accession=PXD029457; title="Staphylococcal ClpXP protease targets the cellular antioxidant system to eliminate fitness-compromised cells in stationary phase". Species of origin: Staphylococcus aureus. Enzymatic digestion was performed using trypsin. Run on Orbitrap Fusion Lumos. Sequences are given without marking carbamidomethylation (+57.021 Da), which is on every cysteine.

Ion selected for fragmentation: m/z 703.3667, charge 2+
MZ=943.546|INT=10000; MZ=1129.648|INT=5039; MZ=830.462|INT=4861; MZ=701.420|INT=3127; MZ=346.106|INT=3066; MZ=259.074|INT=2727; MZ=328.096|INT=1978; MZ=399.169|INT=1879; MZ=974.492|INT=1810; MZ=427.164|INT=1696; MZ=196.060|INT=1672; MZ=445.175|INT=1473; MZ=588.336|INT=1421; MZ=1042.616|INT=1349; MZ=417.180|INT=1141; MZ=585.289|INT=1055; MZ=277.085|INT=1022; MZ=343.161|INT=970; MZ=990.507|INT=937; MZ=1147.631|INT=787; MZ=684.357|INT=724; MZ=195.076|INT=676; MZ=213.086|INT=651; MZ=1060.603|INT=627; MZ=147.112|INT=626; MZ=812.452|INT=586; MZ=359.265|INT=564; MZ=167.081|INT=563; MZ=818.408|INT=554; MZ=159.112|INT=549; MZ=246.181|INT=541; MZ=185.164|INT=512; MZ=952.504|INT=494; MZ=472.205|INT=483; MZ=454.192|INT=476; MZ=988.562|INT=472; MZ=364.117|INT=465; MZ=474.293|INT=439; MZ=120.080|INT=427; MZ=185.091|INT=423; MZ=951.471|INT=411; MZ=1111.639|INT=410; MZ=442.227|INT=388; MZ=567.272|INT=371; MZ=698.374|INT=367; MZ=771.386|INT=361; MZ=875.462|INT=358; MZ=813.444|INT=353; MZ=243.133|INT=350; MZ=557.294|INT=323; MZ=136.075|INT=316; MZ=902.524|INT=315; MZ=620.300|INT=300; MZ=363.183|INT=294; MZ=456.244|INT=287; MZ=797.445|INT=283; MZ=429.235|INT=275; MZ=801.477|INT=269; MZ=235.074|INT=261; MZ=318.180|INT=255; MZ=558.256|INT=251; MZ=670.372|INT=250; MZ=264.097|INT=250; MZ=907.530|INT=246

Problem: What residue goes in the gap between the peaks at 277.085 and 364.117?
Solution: They sit 87.032 apart, and that matches serine (S) (residue mass 87.032).

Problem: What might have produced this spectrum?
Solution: EM(ox)SVLELNDLVK
Assignment confidence: confident, 99%
Runners-up: none in contention

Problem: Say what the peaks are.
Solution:
- y1+, 147.11
- b2-CH4SO+, 213.09
- int(M(ox)S), 235.07
- int(LE), 243.13
- y2+, 246.18
- b2-H2O+, 259.07
- b2+, 277.09
- int(LND), 343.16
- b3-H2O+, 346.11
- y3+, 359.27
- b3+, 364.12
- int(SVLE), 429.24
- int(NDLV), 442.23
- b4-H2O+, 445.18
- int(LNDL), 456.24
- int(ELND), 472.21
- y4+, 474.29
- b5-H2O+, 558.26
- y5+, 588.34
- y6+, 701.42
- y7-H2O+, 812.45
- y7+, 830.46
- y8+, 943.55
- y9+, 1042.62
- y10-H2O+, 1111.64
- y10+, 1129.65

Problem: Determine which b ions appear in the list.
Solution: b2 and b3.

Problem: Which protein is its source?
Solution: Large ribosomal subunit protein bL12 (rplL, P66061), residues 13 to 24.